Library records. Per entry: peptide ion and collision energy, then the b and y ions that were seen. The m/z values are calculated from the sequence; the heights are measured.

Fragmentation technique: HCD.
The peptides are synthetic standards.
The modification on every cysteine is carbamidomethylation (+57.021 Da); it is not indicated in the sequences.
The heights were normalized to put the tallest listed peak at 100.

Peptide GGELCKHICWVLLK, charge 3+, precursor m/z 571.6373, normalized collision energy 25
1340.624|2 [b11]
1068.602|6 [y8]
1055.476|1 [b9]
931.543|12 [y7]
895.445|4 [b8]
828.442|3 [y13(2+)]
818.459|34 [y6]
799.931|23 [y12(2+)]
783.900|44 [b13(2+)]
782.361|8 [b7]
735.410|78 [y11(2+)]
727.358|100 [b12(2+)]
678.868|78 [y10(2+)]
670.816|64 [b11(2+)]
658.429|19 [y5]
645.302|2 [b6]
621.281|21 [b10(2+)]
598.852|17 [y9(2+)]
534.805|13 [y8(2+)]
528.242|16 [b9(2+)]
517.208|6 [b5]
472.349|5 [y4]
466.275|24 [y7(2+)]
448.226|21 [b8(2+)]
409.733|4 [y6(2+)]
391.684|30 [b7(2+)]
373.281|9 [y3]
357.177|8 [b4]
260.197|26 [y2]
244.093|40 [b3]
147.113|64 [y1]
115.050|20 [b2]

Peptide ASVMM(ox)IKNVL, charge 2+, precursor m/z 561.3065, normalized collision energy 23
990.511|58 [b9]
963.537|13 [y8]
891.443|100 [b8]
864.468|60 [y7]
777.400|24 [b7]
733.428|34 [y6]
649.305|17 [b6]
586.392|18 [y5]
536.221|11 [b5]
525.788|6 [y9(2+)]
495.759|68 [b9(2+)]
482.272|68 [y8(2+)]
446.225|48 [b8(2+)]
432.738|18 [y7(2+)]
389.185|6 [b4]
345.213|4 [y3]
258.145|11 [b3]
231.170|14 [y2]
159.076|12 [b2]
132.102|56 [y1]

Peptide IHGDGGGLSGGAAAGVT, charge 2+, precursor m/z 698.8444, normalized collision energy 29
1277.623|4 [b16]
1178.555|100 [b15]
1121.533|34 [b14]
1050.496|42 [b13]
979.459|46 [b12]
908.422|22 [b11]
851.401|9 [b10]
794.379|15 [b9]
707.347|30 [b8]
690.342|9 [y9]
639.315|7 [b16(2+)]
603.310|1 [y8]
594.263|10 [b7]
589.781|55 [b15(2+)]
561.270|36 [b14(2+)]
537.242|6 [b6]
525.752|87 [b13(2+)]
490.233|82 [b12(2+)]
489.267|2 [y6]
480.220|3 [b5]
454.715|42 [b11(2+)]
426.204|4 [b10(2+)]
423.199|5 [b4]
418.230|4 [y5]
397.693|2 [b9(2+)]
347.193|7 [y4]
308.172|2 [b3]
276.155|6 [y3]
251.150|15 [b2]
219.134|19 [y2]
120.066|15 [y1]
110.071|2 [Imm-H]

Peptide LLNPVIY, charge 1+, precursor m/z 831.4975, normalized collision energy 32
650.424|15 [b6]
537.340|75 [b5]
491.286|90 [y4]
438.271|55 [b4]
341.218|100 [b3]
295.165|74 [y2]
227.175|53 [b2]

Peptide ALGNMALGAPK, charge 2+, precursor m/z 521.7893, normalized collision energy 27
858.450|100 [y9]
801.429|10 [y8]
799.413|2 [b9]
687.386|15 [y7]
556.345|23 [y6]
487.233|5 [b5]
486.271|9 [y10(2+)]
485.308|9 [y5]
429.729|2 [y9(2+)]
372.224|10 [y4]
356.193|4 [b4]
315.203|3 [y3]
244.166|19 [y2]
242.150|5 [b3]
185.128|29 [b2]

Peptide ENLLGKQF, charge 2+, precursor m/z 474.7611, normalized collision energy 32
705.429|15 [y6]
592.345|52 [y5]
479.261|100 [y4]
422.240|16 [y3]
410.240|5 [y7(2+)]
357.177|25 [b3]
328.192|5 [b6(2+)]
294.145|81 [y2]
244.093|84 [b2]
240.134|5 [y4(2+)]
166.086|74 [y1]

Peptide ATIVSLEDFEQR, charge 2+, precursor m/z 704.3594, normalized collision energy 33
1235.627|6 [y10]
1122.543|41 [y9]
1105.541|2 [b10]
1023.474|100 [y8]
936.442|26 [y7]
823.358|37 [y6]
694.315|21 [y5]
579.289|23 [y4]
472.277|3 [b5]
432.220|6 [y3]
385.245|6 [b4]
303.178|14 [y2]
286.176|15 [b3]
175.119|9 [y1]
173.092|12 [b2]

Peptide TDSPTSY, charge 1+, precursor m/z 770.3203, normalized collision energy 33
589.246|8 [b6]
554.246|22 [y5]
502.214|10 [b5]
467.214|100 [y4]
401.167|10 [b4]
370.161|13 [y3]
304.114|21 [b3]
269.113|28 [y2]
217.082|23 [b2]
182.081|12 [y1]

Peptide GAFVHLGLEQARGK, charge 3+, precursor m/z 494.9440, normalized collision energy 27
971.563|9 [y9]
924.494|5 [b9]
858.479|16 [y8]
795.451|7 [b8]
688.374|10 [y6]
682.367|9 [b7]
677.883|91 [y12(2+)]
668.860|5 [b13(2+)]
625.346|5 [b6]
604.349|59 [y11(2+)]
559.331|19 [y5]
554.815|100 [y10(2+)]
512.262|5 [b5]
486.285|21 [y9(2+)]
462.751|2 [b9(2+)]
431.272|12 [y4]
429.743|12 [y8(2+)]
401.233|3 [y7(2+)]
375.203|3 [b4]
360.235|2 [y3]
344.690|3 [y6(2+)]
280.169|5 [y5(2+)]
276.134|22 [b3]
129.066|12 [b2]

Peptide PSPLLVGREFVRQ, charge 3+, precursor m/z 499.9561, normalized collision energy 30
700.904|43 [y12(2+)]
657.388|100 [y11(2+)]
608.862|16 [y10(2+)]
552.320|24 [y9(2+)]
495.778|8 [y8(2+)]
446.243|2 [y7(2+)]
185.092|15 [b2]
147.076|6 [y1]

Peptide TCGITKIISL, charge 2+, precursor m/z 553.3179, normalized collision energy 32
974.534|12 [b9]
887.502|33 [b8]
844.550|51 [y8]
774.418|63 [b7]
674.445|33 [y6]
661.334|21 [b6]
573.397|17 [y5]
533.239|8 [b5]
432.191|19 [b4]
332.218|9 [y3]
319.107|45 [b3]
262.086|79 [b2]
219.134|100 [y2]
132.102|42 [y1]

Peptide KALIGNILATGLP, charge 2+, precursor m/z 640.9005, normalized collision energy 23
1165.730|86 [b12]
1052.646|76 [b11]
995.625|9 [b10]
894.577|10 [b9]
823.540|6 [b8]
710.456|4 [b7]
583.369|24 [b12(2+)]
526.827|36 [b11(2+)]
498.316|5 [b10(2+)]
483.329|1 [b5]
458.261|1 [y5]
447.792|5 [b9(2+)]
426.307|3 [b4]
387.224|3 [y4]
286.176|2 [y3]
229.155|8 [y2]
116.071|100 [y1]

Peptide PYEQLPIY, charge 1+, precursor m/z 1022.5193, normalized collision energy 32
841.445|2 [b7]
728.361|8 [b6]
631.309|36 [b5]
518.225|100 [b4]
505.302|7 [y4]
392.218|20 [y3]
390.166|52 [b3]
295.165|3 [y2]
261.123|35 [b2]

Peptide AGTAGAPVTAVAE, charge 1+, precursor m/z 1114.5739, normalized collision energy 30
896.484|26 [b11]
797.415|33 [b10]
726.378|19 [b9]
686.372|100 [y7]
625.330|23 [b8]
429.209|51 [b6]
358.172|15 [b5]